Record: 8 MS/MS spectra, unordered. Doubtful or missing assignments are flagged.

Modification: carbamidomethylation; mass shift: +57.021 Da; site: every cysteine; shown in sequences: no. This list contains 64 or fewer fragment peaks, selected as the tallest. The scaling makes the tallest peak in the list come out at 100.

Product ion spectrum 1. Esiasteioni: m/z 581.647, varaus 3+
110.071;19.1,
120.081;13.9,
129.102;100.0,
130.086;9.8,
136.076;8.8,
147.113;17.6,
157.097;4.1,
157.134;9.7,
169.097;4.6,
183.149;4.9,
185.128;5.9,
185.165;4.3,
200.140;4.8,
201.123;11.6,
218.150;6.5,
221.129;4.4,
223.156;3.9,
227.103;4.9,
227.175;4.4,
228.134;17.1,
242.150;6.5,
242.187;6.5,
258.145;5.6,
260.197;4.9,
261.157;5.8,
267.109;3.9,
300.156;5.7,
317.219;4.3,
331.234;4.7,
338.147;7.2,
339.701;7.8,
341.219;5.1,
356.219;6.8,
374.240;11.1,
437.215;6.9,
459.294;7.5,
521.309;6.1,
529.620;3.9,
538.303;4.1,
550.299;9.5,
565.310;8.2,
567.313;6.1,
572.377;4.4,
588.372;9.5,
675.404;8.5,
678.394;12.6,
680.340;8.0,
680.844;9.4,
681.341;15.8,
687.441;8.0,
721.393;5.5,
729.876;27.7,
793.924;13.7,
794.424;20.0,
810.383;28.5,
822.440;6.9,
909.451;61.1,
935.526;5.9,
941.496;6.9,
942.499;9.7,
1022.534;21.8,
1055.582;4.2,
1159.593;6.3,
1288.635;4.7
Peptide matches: {"[+42.0106]-IKVAEHIVECFGGIK isolated at M+1": "90%"}
Order not fixed by the main ion series: none
Labelled peaks:
147.113 → y(1)
260.197 → y(2)
317.219 → y(3)
374.240 → y(4)
521.309 → y(5)
261.157 → y(5)(2+)
681.341 → y(6)
810.383 → y(7)
909.451 → y(8)
1022.534 → y(9)
1159.593 → y(10)
1288.635 → y(11)
680.340 → y(12)(2+)
729.876 → y(13)(2+)
793.924 → y(14)(2+)
529.620 → y(14)(3+)
129.102 → y(1)-H2O
130.086 → y(1)-NH3
242.187 → y(2)-H2O
228.134 → internal GGI
267.109 → internal EH
300.156 → internal VAE
338.147 → internal AEH
437.215 → internal VAEH
110.071 → imm H
120.081 → imm F
680.844 → y(12)(2+)+i
794.424 → y(14)(2+)+i

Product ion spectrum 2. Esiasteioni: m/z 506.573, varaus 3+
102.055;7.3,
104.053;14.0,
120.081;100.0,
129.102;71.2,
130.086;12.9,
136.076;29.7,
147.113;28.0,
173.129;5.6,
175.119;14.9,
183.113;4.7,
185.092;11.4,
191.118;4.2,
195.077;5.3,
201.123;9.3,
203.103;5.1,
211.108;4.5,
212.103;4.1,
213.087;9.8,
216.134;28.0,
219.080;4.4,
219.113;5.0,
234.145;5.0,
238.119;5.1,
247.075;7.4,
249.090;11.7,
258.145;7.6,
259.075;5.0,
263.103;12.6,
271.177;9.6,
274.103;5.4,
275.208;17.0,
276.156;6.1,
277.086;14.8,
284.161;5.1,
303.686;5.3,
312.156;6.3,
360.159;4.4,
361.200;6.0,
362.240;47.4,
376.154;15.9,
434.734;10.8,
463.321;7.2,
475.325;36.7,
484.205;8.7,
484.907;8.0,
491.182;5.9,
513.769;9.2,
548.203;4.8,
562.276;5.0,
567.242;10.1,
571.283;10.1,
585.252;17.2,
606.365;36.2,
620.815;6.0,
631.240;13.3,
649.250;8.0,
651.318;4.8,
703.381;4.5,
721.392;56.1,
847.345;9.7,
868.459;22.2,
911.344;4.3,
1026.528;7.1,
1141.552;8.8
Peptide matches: {"M[+15.9949]EVDGTFDMISKK isolated at M+1": "99%"}
Order not fixed by the main ion series: M1-E2
Labelled peaks:
147.113 → y(1)
275.208 → y(2)
362.240 → y(3)
475.325 → y(4)
606.365 → y(5)
303.686 → y(5)(2+)
721.392 → y(6)
361.200 → y(6)(2+)
868.459 → y(7)
434.734 → y(7)(2+)
1026.528 → y(9)
513.769 → y(9)(2+)
1141.552 → y(10)
571.283 → y(10)(2+)
620.815 → y(11)(2+)
277.086 → b(2)
376.154 → b(3)
491.182 → b(4)
548.203 → b(5)
649.250 → b(6)
911.344 → b(8)
129.102 → y(1)-H2O
130.086 → y(1)-NH3
703.381 → y(6)-H2O
562.276 → y(10)-H2O(2+)
213.087 → b(2)-CH4SO
259.075 → b(2)-H2O
312.156 → b(3)-CH4SO
484.205 → b(5)-CH4SO
585.252 → b(6)-CH4SO
631.240 → b(6)-H2O
847.345 → b(8)-CH4SO
249.090 → a(2)
484.907 → prec-CH4SO(3+)
173.129 → internal IS-CO
183.113 → internal IS-H2O
201.123 → internal IS
216.134 → internal SK
219.080 → internal DM-CO
247.075 → internal DM
263.103 → internal FD
274.103 → internal DGT
360.159 → internal DMI
102.055 → imm E
104.053 → imm M
120.081 → imm F

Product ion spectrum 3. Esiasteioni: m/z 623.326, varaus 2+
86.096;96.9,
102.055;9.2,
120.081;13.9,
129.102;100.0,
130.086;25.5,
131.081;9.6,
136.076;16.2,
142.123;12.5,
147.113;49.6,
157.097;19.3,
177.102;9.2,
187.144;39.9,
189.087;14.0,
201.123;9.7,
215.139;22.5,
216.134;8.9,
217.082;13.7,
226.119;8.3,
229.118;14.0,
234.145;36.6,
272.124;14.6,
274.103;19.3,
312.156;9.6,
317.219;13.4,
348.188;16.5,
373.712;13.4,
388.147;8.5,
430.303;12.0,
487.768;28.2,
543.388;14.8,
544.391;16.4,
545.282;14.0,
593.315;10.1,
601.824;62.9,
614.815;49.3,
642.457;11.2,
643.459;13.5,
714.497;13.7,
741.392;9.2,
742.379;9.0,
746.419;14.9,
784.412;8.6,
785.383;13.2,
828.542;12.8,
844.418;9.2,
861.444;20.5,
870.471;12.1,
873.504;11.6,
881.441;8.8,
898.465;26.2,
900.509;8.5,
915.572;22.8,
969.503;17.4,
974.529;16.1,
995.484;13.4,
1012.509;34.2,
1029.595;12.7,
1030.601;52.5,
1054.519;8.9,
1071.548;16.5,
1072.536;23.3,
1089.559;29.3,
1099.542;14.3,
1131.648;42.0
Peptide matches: {"[+42.0106]-LDLDRELNSK isolated at M+1": "90%"}
Order not fixed by the main ion series: R5-L7
Labelled peaks:
147.113 → y(1)
234.145 → y(2)
348.188 → y(3)
746.419 → y(6)
373.712 → y(6)(2+)
861.444 → y(7)
974.529 → y(8)
487.768 → y(8)(2+)
1089.559 → y(9)
545.282 → y(9)(2+)
129.102 → y(1)-H2O
130.086 → y(1)-NH3
216.134 → y(2)-H2O
844.418 → y(7)-NH3
1071.548 → y(9)-H2O
1072.536 → y(9)-NH3
86.096 → imm L/I
102.055 → imm E

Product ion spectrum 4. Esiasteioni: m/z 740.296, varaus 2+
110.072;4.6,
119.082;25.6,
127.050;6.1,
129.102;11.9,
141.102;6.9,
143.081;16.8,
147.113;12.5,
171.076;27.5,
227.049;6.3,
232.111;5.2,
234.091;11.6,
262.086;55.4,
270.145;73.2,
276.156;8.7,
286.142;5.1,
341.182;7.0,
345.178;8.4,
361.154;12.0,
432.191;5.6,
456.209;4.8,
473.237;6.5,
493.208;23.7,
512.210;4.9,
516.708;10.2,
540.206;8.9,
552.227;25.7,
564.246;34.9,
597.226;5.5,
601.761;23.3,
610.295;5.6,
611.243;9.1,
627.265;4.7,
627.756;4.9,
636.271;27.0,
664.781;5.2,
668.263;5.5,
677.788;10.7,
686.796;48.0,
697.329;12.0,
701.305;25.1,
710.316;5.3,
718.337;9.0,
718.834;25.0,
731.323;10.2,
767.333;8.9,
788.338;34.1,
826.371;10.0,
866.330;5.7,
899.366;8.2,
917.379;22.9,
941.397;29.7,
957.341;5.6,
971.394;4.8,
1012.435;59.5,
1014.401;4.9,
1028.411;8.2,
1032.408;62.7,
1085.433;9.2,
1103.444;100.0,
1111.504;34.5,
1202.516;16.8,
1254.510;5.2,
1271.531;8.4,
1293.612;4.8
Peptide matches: no peptide assigned

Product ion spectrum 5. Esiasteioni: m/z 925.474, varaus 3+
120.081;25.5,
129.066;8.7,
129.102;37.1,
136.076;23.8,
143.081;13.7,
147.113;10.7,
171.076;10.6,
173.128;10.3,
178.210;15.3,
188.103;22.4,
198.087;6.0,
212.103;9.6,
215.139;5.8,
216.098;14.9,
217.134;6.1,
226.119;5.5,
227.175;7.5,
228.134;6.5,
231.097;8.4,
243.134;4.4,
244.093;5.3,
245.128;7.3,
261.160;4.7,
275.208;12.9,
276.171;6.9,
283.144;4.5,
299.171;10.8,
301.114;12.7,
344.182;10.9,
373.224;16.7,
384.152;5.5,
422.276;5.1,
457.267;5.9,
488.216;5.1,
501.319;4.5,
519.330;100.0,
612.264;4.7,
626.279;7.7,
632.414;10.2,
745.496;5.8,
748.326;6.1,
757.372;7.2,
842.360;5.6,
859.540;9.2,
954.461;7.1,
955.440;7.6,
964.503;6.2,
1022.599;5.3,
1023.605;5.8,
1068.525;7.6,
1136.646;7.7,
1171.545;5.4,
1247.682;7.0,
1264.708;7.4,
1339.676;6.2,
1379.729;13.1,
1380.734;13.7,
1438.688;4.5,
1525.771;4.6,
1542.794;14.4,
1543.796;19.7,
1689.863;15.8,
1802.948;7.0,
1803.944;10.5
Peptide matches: {"NTN[+0.9840]GQITELLFYDQNYNLIPFKK": "98%"}
Order not fixed by the main ion series: N1-T2, N3-L9
Labelled peaks:
147.113 → y(1)
275.208 → y(2)
422.276 → y(3)
519.330 → y(4)
632.414 → y(5)
745.496 → y(6)
859.540 → y(7)
1022.599 → y(8)
1136.646 → y(9)
1264.708 → y(10)
1379.729 → y(11)
1542.794 → y(12)
1689.863 → y(13)
1802.948 → y(14)
216.098 → b(2)
129.102 → y(1)-H2O
501.319 → y(4)-H2O
1247.682 → y(10)-NH3
1525.771 → y(12)-NH3
198.087 → b(2)-H2O
612.264 → b(6)-NH3
842.360 → b(8)-NH3
954.461 → b(9)-H2O
955.440 → b(9)-NH3
1068.525 → b(10)-NH3
188.103 → a(2)
215.139 → internal IT
217.134 → internal PF-CO
227.175 → internal LL
228.134 → internal NL
231.097 → internal TE
243.134 → internal EL
244.093 → internal DQ
245.128 → internal PF
261.160 → internal LF
276.171 → internal FK
299.171 → internal GQI
301.114 → internal N[+0.9840]GQ
344.182 → internal ITE
373.224 → internal PFK
457.267 → internal ITEL
120.081 → imm F
136.076 → imm Y
1023.605 → y(8)+i
1380.734 → y(11)+i
1543.796 → y(12)+i
1803.944 → y(14)+i

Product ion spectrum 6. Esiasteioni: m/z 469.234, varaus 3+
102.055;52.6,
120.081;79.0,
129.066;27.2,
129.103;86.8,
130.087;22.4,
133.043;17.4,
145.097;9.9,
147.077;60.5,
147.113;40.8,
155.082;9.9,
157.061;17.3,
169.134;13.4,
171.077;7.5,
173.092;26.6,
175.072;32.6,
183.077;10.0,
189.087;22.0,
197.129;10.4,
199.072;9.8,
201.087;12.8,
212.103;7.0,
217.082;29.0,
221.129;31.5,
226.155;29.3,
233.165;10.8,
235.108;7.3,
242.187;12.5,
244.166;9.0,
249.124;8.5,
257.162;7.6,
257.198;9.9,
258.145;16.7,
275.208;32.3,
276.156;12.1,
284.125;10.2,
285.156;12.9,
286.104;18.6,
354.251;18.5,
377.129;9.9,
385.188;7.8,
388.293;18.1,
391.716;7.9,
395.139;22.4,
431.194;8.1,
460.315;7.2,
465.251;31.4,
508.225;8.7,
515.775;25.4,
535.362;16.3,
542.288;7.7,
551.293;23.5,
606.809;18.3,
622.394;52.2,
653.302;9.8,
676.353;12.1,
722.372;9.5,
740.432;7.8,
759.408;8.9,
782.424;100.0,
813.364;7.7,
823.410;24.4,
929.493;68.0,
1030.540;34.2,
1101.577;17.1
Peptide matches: {"SSEATFCSFLKK isolated at M+1": "99%"}
Order not fixed by the main ion series: none
Labelled peaks:
147.113 → y(1)
275.208 → y(2)
388.293 → y(3)
535.362 → y(4)
622.394 → y(5)
782.424 → y(6)
391.716 → y(6)(2+)
929.493 → y(7)
465.251 → y(7)(2+)
1030.540 → y(8)
515.775 → y(8)(2+)
1101.577 → y(9)
551.293 → y(9)(2+)
175.072 → b(2)
129.103 → y(1)-H2O
130.087 → y(1)-NH3
257.198 → y(2)-H2O
542.288 → y(9)-H2O(2+)
606.809 → y(10)-H2O(2+)
157.061 → b(2)-H2O
286.104 → b(3)-H2O
147.077 → a(2)
145.097 → internal AT-CO
155.082 → internal AT-H2O
173.092 → internal AT
183.077 → internal EA-H2O
189.087 → internal SE-CO
199.072 → internal SE-H2O
201.087 → internal EA
217.082 → internal SE
221.129 → internal TF-CO
235.108 → internal SF
242.187 → internal LK
249.124 → internal TF
377.129 → internal FCS-H2O
395.139 → internal FCS
508.225 → internal CSFL
102.055 → imm E
120.081 → imm F
133.043 → imm C(cam)

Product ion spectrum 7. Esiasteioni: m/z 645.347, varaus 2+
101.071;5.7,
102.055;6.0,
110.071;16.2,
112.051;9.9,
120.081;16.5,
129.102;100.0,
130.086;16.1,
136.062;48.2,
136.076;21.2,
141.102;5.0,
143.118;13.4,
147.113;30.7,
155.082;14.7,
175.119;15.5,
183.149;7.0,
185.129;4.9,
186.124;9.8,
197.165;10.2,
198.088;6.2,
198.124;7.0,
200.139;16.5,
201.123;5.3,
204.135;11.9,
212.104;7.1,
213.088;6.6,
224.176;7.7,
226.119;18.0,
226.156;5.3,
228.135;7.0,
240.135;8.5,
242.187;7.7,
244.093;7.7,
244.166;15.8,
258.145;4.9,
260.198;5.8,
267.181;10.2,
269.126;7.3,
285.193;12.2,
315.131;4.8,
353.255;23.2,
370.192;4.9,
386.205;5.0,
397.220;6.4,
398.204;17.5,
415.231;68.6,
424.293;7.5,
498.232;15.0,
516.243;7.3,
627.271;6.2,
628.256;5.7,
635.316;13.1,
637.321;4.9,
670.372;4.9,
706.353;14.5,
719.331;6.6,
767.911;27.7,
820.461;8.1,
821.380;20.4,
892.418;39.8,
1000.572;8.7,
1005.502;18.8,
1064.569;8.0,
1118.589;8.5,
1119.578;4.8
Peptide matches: no confident match

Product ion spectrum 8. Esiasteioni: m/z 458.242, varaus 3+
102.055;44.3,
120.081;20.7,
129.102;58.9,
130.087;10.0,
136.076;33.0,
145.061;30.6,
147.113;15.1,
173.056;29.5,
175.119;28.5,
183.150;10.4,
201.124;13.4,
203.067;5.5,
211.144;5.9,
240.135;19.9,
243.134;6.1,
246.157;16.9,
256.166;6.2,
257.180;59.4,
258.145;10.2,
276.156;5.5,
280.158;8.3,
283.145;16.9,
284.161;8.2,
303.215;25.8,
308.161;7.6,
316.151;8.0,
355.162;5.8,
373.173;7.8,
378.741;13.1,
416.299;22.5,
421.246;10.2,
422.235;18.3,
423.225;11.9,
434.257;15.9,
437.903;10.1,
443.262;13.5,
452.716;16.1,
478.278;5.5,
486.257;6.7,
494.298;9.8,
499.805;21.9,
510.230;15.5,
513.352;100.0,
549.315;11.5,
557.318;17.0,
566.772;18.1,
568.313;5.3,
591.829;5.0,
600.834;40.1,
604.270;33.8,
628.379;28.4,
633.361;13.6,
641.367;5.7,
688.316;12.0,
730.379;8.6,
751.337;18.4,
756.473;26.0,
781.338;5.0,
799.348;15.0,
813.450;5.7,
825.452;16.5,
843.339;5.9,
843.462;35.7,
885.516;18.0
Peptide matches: {"[+42.0106]-ESDLEKDPIKR isolated at M+1": "99%"}
Order not fixed by the main ion series: none
Labelled peaks:
175.119 → y(1)
303.215 → y(2)
416.299 → y(3)
513.352 → y(4)
257.180 → y(4)(2+)
628.379 → y(5)
756.473 → y(6)
378.741 → y(6)(2+)
885.516 → y(7)
443.262 → y(7)(2+)
499.805 → y(8)(2+)
557.318 → y(9)(2+)
600.834 → y(10)(2+)
434.257 → y(7)-H2O(2+)
591.829 → y(10)-H2O(2+)
316.151 → internal SDL
355.162 → internal EKD-H2O
373.173 → internal EKD
486.257 → internal DLEK
102.055 → imm E

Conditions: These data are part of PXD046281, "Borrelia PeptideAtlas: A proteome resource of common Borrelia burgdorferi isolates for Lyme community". Species sampled: Borreliella burgdorferi. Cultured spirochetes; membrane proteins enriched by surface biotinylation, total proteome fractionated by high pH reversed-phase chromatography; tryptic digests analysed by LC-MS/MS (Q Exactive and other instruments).